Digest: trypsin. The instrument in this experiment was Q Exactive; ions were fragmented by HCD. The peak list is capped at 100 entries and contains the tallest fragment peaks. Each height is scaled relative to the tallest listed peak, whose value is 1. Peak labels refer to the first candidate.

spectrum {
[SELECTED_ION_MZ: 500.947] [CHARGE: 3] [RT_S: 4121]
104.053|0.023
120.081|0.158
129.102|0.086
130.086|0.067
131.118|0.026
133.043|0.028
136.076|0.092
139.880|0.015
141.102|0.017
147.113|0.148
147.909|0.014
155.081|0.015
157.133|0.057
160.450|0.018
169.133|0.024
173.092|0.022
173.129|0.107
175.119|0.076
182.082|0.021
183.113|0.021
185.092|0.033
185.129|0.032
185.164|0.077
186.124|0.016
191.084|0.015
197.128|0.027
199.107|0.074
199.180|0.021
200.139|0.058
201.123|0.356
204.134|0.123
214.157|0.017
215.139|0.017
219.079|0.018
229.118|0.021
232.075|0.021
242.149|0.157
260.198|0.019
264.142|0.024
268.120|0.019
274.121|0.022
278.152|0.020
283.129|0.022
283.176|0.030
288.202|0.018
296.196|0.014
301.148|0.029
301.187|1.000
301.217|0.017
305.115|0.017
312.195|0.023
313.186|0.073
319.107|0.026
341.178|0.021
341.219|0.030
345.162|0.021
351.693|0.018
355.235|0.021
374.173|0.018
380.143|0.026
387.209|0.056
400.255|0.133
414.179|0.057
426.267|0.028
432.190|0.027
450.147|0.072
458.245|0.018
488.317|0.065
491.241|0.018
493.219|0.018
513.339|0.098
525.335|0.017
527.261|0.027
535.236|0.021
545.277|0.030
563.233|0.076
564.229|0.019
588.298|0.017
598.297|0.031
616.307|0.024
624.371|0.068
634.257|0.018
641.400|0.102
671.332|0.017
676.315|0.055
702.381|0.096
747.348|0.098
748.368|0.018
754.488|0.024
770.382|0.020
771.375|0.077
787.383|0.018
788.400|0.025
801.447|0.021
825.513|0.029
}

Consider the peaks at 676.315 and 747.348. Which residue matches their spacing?
The observed gap, 71.033, agrees with the residue mass of alanine (A), 71.037.

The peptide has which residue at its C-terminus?
K (lysine).

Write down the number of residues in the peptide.
It has 14 residues.

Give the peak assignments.
301.187 (y3), 242.149 (int LQ), 147.113 (y1), 400.255 (y4), 204.134 (y2), 641.400 (y6), 513.339 (y5), 747.348 (b7), 129.102 (y1-H2O), 563.233 (b5), 313.186 (int ALQ), 450.147 (b4), 624.371 (y6-NH3), 130.086 (y1-NH3), 157.133 (int LA-CO), 387.209 (int C[Carbamidomethyl]LL), 676.315 (b6), 185.129 (int LA), 283.176 (y3-H2O), 341.219 (int QLV), 825.513 (y8), 426.267 (int LALQ), 133.043 (immonium C(cam)), 197.128 (int VP), 432.190 (int SAC[Carbamidomethyl]L), 319.107 (int SAC[Carbamidomethyl]), 754.488 (y7), 169.133 (int VP-CO), 104.053 (immonium M), 274.121 (int C[Carbamidomethyl]L), 355.235 (int LQL), 232.075 (int AC[Carbamidomethyl]), 535.236 (a5), 345.162 (int AC[Carbamidomethyl]L), 458.245 (int AC[Carbamidomethyl]LL), 219.079 (b2), 214.157 (int LQ-CO), 186.124 (y2-H2O), 191.084 (a2), 155.081 (int PG)

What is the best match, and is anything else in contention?
MSAC[Carbamidomethyl]LLALQLVPGK (prob. 0.99)

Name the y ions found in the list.
y1, y2, y3, y4, y5, y6, y7 and y8.

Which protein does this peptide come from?
Vacuolar protein sorting-associated protein VTA1-like protein (PSYICH_LOCUS6112, A0A9P0CR36), residues 37 to 50.

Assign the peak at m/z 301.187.
The ion y3 accounts for m/z 301.187: the last 3 residues (PGK), charge 1+.

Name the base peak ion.
m/z 301.187 represents y3, namely the last 3 residues (PGK), charge 1+.